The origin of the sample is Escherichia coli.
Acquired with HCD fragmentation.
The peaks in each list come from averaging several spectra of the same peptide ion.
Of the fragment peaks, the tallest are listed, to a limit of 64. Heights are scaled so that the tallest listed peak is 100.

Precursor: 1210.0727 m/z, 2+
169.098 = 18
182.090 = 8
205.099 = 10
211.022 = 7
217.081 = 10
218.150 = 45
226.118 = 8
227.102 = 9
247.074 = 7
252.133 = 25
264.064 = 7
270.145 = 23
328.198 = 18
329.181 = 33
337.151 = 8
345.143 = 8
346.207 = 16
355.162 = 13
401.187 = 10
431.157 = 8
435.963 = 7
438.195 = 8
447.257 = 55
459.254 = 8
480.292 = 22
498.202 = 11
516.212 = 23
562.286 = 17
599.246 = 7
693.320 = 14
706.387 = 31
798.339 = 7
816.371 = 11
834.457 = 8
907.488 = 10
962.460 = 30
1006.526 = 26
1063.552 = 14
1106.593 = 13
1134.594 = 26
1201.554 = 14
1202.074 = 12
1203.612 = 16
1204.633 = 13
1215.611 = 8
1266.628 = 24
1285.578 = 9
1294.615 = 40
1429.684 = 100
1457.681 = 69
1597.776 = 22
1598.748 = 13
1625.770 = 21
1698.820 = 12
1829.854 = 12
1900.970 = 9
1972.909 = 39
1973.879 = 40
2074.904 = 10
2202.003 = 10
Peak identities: {"int PA": 169.098, "int DT": 217.081, "y2": 218.150, "int PE": 227.102, "int MD": 247.074, "int PAT-H2O": 252.133, "int PAT": 270.145, "y3-H2O": 328.198, "y3-NH3": 329.181, "int PEQ-H2O": 337.151, "int DTQ": 345.143, "y3": 346.207, "int PEQ": 355.162, "int PATM": 401.187, "y4": 447.257, "b4": 480.292, "int PATMD": 516.212, "y5": 562.286, "y6": 693.320, "b6": 706.387, "b7": 834.457, "y9": 962.460, "b9": 1006.526, "b10": 1063.552, "a11": 1106.593, "b11": 1134.594, "parent-NH3++": 1201.554, "parent-NH3++ M+1": 1202.074, "a12": 1266.628, "b12": 1294.615, "a13": 1429.684, "b13": 1457.681, "a15": 1597.776, "b15": 1625.770, "b18": 1972.909, "b20": 2202.003}
Top candidate: Q(pyro)VIRPEQTAGAC(cam)YPATMDTQAK
Estimated probability: 99%
PTMs: cyclisation to pyroglutamate on Q1 and carbamidomethylation on C12
Molecular formula: C102H163N29O35S2
Share of listed intensity explained: 77%
Order taken from the database: Q1-R4, P5-E6, T8-A9, P14-A15, A21-K22